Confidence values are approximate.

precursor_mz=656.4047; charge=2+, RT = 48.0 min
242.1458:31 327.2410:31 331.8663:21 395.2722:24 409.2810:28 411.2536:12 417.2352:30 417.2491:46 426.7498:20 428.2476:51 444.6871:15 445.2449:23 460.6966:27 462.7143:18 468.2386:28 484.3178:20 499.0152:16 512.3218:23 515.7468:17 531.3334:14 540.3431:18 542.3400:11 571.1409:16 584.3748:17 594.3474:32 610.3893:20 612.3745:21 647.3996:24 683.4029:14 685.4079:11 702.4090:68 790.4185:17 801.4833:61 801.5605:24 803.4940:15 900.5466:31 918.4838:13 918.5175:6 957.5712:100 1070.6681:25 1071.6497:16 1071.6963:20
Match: GLALGVVTAIAAQK
Posterior probability: 90%
Modified residues: none
Elemental formula: C59H106N16O17
Calculated monoisotopic mass: 1310.7922 Da
Mass error: +2.0 ppm
Bonds covered: 6 of 13
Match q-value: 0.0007
Protein match: N-carbamoyl-L-amino acid hydrolase (CCNA_02686, A0A0H3CAG9)
Position in protein: 205-218
Species: Caulobacter vibrioides
Stretches of unproven order: G1-A3, T8-I10, A11-K14
Explained peaks: 242.1458 (b3) | 417.2491 (y4) | 610.3893 (b7) | 647.3996 (p-H2O++) | 702.4090 (y7) | 801.4833 (y8) | 900.5466 (y9) | 957.5712 (y10) | 1070.6681 (y11)

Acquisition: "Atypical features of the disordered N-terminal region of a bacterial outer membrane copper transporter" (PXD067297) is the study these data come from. The sample comes from Caulobacter vibrioides NA1000. Conditions of this sample: strain: NA1000; medium: PYE. Enzyme used for proteolysis: trypsin. The measurements were made on timsTOF Pro.